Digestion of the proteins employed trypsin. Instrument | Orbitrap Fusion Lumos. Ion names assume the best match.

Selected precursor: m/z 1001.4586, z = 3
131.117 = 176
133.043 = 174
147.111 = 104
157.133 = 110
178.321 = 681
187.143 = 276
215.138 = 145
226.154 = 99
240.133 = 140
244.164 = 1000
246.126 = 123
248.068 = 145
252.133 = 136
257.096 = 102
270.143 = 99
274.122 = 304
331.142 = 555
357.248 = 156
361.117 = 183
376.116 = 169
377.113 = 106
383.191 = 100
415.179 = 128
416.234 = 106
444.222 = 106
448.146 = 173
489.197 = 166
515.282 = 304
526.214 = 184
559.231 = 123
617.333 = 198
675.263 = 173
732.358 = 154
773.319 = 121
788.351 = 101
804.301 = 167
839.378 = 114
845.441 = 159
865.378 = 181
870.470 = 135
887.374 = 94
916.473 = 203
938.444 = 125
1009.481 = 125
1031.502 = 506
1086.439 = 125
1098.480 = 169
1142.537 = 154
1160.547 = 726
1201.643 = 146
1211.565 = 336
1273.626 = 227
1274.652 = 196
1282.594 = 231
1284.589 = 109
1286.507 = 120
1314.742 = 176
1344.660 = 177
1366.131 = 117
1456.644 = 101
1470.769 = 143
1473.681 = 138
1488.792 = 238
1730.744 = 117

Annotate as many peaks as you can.
133.043 (immonium C(cam)) | 147.111 (y1) | 226.154 (y2-H2O) | 244.164 (y2) | 246.126 (a2) | 248.068 (internal-SC(cam)) | 274.122 (b2) | 331.142 (b3) | 357.248 (y3) | 361.117 (internal-C(cam)EA) | 376.116 (internal-DME) | 377.113 (internal-SC(cam)E) | 415.179 (internal-N(deam)AID) | 444.222 (b4) | 448.146 (internal-ASC(cam)E) | 489.197 (internal-IDME) | 617.333 (y5) | 732.358 (y6) | 845.441 (y7) | 865.378 (b16++) | 887.374 (b8-NH3) | 916.473 (y8) | 1031.502 (y9) | 1098.480 (b10) | 1142.537 (y10-H2O) | 1160.547 (y10) | 1211.565 (b11) | 1273.626 (y11) | 1282.594 (b12) | 1344.660 (y12)

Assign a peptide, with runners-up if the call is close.
* IC(cam)GIC(cam)QATHGIASC(cam)EAIEN(deam)AIDMEIPK, near certain, 99%